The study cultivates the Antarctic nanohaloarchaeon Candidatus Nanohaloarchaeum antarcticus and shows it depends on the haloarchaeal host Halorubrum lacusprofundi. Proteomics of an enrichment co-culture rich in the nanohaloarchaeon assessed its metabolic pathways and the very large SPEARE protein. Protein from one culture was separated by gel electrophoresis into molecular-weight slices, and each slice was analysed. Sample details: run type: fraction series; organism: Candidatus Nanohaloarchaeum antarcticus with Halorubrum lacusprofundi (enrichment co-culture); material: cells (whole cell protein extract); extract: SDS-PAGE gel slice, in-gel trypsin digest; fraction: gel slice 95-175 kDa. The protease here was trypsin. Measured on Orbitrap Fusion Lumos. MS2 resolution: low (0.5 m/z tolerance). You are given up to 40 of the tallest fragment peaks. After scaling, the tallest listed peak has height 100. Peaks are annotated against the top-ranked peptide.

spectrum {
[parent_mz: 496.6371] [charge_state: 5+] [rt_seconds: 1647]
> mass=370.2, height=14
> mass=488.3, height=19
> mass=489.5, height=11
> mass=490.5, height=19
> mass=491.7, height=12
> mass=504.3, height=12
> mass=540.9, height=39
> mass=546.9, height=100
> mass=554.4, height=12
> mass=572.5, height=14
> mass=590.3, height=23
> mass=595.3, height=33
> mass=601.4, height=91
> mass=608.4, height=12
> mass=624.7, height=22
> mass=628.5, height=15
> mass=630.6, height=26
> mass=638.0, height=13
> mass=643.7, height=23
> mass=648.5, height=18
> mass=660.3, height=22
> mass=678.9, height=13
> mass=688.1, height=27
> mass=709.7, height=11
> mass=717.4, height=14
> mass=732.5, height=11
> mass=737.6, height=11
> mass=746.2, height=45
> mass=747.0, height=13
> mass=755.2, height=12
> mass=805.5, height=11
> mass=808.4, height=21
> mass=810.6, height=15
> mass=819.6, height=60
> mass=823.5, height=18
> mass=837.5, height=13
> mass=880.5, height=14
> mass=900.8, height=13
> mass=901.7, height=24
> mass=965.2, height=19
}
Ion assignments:
- y5, 648.5
- y6, 808.4
- y13^2, 746.2
- y14^2, 819.6
- y14^3, 546.9
- y15^2, 900.8
- y15^3, 601.4
- y17^2, 965.2
- b5-H2O, 370.2
- b7-H2O, 590.3
- y11^2 or y16^3, 624.7
Proposed sequence: SAAGTYGAYFSRPGN[+0.9840]GIC[+57.0215]HQVHK
Est. probability: 90%
PTMs: deamidation on N15 and carbamidomethylation on C18 | Formula: C108H159N33O33S | Calculated mass: 2478.1499 Da | Mass error: -0.3 ppm | Intensity explained: 47% | Bonds covered: 6 of 22 | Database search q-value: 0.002